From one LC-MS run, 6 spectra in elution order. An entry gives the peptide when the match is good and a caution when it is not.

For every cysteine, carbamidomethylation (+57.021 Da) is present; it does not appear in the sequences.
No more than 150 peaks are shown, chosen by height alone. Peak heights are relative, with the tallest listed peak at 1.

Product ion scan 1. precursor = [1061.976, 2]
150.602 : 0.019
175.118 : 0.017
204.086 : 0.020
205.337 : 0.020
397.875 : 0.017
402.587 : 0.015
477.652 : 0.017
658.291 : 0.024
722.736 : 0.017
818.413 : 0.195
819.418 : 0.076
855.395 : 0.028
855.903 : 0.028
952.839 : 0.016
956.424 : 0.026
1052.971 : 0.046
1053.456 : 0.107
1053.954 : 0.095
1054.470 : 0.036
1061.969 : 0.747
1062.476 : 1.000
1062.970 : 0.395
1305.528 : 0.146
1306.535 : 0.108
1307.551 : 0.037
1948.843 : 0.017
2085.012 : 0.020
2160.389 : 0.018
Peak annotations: 175.118 -> y1 +R, 818.413 -> y8, 956.424 -> y20 2+, 1305.528 -> b14, 1052.971 -> prec-H2O 2+, 1053.456 -> prec-NH3 2+, 1061.969 -> prec 2+, 819.418 -> y8 isotope, 1053.954 -> prec-NH3 2+ isotope, 1062.476 -> prec 2+ isotope, 1062.970 -> prec 2+ 2nd isotope, 1306.535 -> b14 isotope
Best candidate: NPSDNGIGAPTSGDGPAGPYTR + a sodium ion in place of a proton (+21.982 Da) (site open) [toss-up, 40%]
Observed mass: 2121.937 Da

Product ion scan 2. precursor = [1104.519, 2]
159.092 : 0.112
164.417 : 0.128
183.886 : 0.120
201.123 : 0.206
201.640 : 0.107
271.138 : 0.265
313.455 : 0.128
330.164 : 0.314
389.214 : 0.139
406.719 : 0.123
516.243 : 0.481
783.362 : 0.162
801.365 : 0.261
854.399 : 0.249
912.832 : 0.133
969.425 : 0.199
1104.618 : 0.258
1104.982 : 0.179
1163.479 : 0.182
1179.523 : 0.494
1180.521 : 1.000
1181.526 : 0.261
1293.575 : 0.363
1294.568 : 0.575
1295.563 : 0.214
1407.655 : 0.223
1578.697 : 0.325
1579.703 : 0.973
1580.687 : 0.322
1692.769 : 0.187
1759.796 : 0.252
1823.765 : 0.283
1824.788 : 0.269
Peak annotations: 389.214 -> y3 +NQK, 854.399 -> y8, 969.425 -> y9 +N(+0.98), 1180.521 -> y11 +PN, 1294.568 -> y12 +N, 1407.655 -> y13 +I, 1579.703 -> y15 +GD, 1692.769 -> y16 +I, 201.123 -> b2 +SL, 330.164 -> b3 +E, 516.243 -> b4 +W, 801.365 -> b7 +IGD, 1163.479 -> y11-NH3, 783.362 -> b7-H2O, 159.092 -> imm W, 1181.526 -> y11 isotope, 1295.563 -> y12 isotope
Best candidate: SLEWIGDINPNN(+0.98)GGTSYNQK [near certain, 98%]
Mods: deamidation on N12
Observed mass: 2207.023 Da

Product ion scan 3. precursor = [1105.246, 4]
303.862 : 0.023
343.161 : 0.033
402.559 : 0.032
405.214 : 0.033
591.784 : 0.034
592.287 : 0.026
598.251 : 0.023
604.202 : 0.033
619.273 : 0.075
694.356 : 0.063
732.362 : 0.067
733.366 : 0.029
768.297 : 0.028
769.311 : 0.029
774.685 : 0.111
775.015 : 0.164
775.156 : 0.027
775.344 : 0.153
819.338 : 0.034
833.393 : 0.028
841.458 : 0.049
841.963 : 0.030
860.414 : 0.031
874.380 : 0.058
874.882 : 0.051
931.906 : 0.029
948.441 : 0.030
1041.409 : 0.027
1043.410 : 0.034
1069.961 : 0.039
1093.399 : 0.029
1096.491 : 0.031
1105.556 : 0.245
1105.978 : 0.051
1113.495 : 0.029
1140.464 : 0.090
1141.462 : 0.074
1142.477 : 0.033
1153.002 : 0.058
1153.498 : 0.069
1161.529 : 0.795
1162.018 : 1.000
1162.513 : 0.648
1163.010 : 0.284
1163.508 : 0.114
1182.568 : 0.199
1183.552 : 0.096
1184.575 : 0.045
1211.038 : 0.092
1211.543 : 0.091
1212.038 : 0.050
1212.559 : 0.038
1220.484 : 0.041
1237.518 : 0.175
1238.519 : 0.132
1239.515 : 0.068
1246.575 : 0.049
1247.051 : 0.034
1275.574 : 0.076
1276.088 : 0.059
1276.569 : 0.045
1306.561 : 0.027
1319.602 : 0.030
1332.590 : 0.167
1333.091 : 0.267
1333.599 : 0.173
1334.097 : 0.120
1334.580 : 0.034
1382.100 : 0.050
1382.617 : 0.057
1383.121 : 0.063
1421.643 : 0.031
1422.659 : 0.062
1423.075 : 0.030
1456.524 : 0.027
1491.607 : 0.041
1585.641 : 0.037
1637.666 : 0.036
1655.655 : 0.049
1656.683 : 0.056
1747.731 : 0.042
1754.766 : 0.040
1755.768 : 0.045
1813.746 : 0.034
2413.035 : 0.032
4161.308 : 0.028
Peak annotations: 694.356 -> y6, 1182.568 -> y10, 591.784 -> y10 2+, 1319.602 -> y11 +H, 860.414 -> y15 2+, 1069.961 -> y19 2+, 1113.495 -> y20 2+ +S, 1247.051 -> y23 2+ +AVP, 1275.574 -> y24 2+ +G, 1332.590 -> y25 2+ +N, 619.273 -> b5, 732.362 -> b6 +I, 1237.518 -> b10, 1334.580 -> b11 +P, 1754.766 -> b15, 1153.002 -> y21-H2O 2+, 1220.484 -> b10-NH3, 1491.607 -> b13-NH3, 1637.666 -> b14-H2O, 604.202 -> PSGCSD internal, 592.287 -> y10 2+ isotope, 733.366 -> b6 isotope, 1153.498 -> y21-H2O 2+ isotope, 1238.519 -> b10 isotope, 1239.515 -> b10 2nd isotope, 1333.091 -> y25 2+ isotope, 1333.599 -> y25 2+ 2nd isotope, 1334.097 -> y25 2+ 3rd isotope, 1755.768 -> b15 isotope
Best candidate: FDGLWIDM(+15.99)NEPSSFVNGAVPSGCSDATLN(+0.98)HPPYMPHVEGR [toss-up, 40%]; else FDGLWIDM(+15.99)NEPSSFVN(+0.98)GAVPSGCSDATLNHPPYMPHVEGR [toss-up, 40%]
Observed mass: 4416.955 Da

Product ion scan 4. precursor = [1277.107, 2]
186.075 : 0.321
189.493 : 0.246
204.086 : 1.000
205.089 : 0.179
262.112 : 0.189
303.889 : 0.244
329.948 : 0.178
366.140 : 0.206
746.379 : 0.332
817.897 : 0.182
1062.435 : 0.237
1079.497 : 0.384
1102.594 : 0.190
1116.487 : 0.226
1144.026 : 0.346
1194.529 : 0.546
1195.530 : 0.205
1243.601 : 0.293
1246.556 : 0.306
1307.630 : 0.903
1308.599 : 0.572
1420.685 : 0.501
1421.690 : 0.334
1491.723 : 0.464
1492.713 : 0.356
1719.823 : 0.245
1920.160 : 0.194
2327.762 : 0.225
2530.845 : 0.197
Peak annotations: 746.379 -> y7, 1079.497 -> y10 +SVM(+15.99), 1194.529 -> y11 +D, 1307.630 -> y12 +L, 1420.685 -> y13 +I, 1491.723 -> y14 +A, 1719.823 -> y16 +DL, 1062.435 -> b10, 1246.556 -> b12 +AI, 1243.601 -> y12-CH4SO, 1195.530 -> y11 isotope, 1421.690 -> y13 isotope
Best candidate: STSDSQDLDLAILDSVM(+15.99)GQLDASR [very likely, 90%]
Mods: oxidation on M17
Protein: Aminopeptidase NAALADL1 (Naaladl1, Q7M758)
Observed mass: 2552.199 Da
Termini: one end was not made by the enzyme

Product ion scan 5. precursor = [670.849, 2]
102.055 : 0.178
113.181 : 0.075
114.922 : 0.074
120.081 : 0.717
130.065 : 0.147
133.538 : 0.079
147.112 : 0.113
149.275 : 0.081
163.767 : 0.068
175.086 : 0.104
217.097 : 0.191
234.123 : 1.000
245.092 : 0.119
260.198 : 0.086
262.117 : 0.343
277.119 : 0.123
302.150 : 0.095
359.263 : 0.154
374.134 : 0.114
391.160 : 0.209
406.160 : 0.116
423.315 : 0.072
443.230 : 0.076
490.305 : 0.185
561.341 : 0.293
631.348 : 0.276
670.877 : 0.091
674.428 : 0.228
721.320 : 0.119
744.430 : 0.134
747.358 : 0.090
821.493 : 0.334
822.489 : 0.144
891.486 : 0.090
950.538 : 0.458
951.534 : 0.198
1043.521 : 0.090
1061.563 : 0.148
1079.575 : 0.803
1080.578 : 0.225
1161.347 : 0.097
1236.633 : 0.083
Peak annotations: 147.112 -> y1 +K, 260.198 -> y2 +I, 359.263 -> y3 +V, 490.305 -> y4 +M, 561.341 -> y5 +A, 674.428 -> y6 +L, 821.493 -> y7 +F, 950.538 -> y8 +E, 1079.575 -> y9 +E, 262.117 -> b2 +NF, 391.160 -> b3 +E, 1061.563 -> y9-H2O, 245.092 -> b2-NH3, 374.134 -> b3-NH3, 234.123 -> a2, 277.119 -> FE internal, 302.150 -> AMV internal, 406.160 -> FEE internal, 102.055 -> imm E, 120.081 -> imm F, 822.489 -> y7 isotope, 951.534 -> y8 isotope, 1080.578 -> y9 isotope
Best candidate: NFEEFLAMVIK [near certain, 99%]
Mods: none
Protein: Protein S100-A8 (S100a8, P27005)
Observed mass: 1339.683 Da
Termini: one end was not made by the enzyme

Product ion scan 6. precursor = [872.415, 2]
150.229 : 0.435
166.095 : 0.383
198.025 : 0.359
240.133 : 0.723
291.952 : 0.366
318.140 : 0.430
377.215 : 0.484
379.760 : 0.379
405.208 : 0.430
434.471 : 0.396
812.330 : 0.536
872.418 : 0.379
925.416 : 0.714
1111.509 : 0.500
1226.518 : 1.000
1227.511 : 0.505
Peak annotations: 318.140 -> y3 +ANN, 812.330 -> y7, 925.416 -> y8 +I, 1111.509 -> y9 +W, 1226.518 -> y10 +D, 405.208 -> b4, 240.133 -> b3-H2O, 377.215 -> a4, 1227.511 -> y10 isotope
Best candidate: VSAFIDWIEETIANN with a sodium ion in place of a proton (+21.982 Da); the site is not settled [toss-up, 40%]
Observed mass: 1742.815 Da

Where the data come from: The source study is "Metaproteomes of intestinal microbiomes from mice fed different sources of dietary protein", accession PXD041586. Fecal pellets bead-beaten in SDT buffer, FASP with trypsin digestion; 600 ng peptides on 75 cm C18 EASY-Spray column, 140-min gradient, Q Exactive HF data-dependent acquisition; spectral counting. The protein sample was treated with trypsin for digestion. These are HCD spectra acquired on Q Exactive HF.